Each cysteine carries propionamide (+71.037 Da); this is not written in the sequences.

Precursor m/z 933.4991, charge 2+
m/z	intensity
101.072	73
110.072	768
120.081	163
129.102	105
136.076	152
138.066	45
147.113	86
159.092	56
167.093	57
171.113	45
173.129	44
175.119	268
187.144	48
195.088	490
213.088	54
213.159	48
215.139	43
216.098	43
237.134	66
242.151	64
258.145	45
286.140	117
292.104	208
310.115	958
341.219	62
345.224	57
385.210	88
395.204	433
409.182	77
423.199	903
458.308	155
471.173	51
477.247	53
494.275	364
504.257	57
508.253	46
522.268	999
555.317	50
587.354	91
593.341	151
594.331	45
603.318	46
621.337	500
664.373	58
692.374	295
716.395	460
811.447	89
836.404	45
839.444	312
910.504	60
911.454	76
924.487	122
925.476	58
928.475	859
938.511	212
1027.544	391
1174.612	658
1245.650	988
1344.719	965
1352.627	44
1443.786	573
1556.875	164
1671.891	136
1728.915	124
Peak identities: 175.119 y(1) +R; 345.224 y(3) +GL; 458.308 y(4) +I; 587.354 y(5) +E; 716.395 y(6) +E; 928.475 y(8) +PD; 1027.544 y(9) +V; 1174.612 y(10) +F; 1245.650 y(11) +A; 1344.719 y(12) +V; 1443.786 y(13) +V; 1556.875 y(14) +I; 1671.891 y(15) +D; 1728.915 y(16) +G; 195.088 b(2) +HG; 310.115 b(3) +D; 423.199 b(4) +I; 522.268 b(5) +V; 621.337 b(6) +V; 692.374 b(7) +A; 839.444 b(8) +F; 938.511 b(9) +V; 911.454 y(8)-NH3; 292.104 b(3)-H2O; 504.257 b(5)-H2O; 167.093 a(2); 395.204 a(4); 494.275 a(5); 593.341 a(6); 811.447 a(8); 924.487 prec-H2O^2; 171.113 int VA; 213.088 int PD; 213.159 int IV; 286.140 int GDI; 385.210 int GDIV; 471.173 int PDEE; 110.072 imm. H; 120.081 imm. F
Putative peptide: HGDIVVAFVPDEEIGLR (90%)
Modified residues: none
Molecular formula: C84H132N22O26
Monoisotopic mass: 1864.9683 Da
Matched intensity: 90%
Bond coverage: 14 of 16

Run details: Proteins were subjected to digestion with trypsin. Measurements were performed with Q Exactive as the instrument.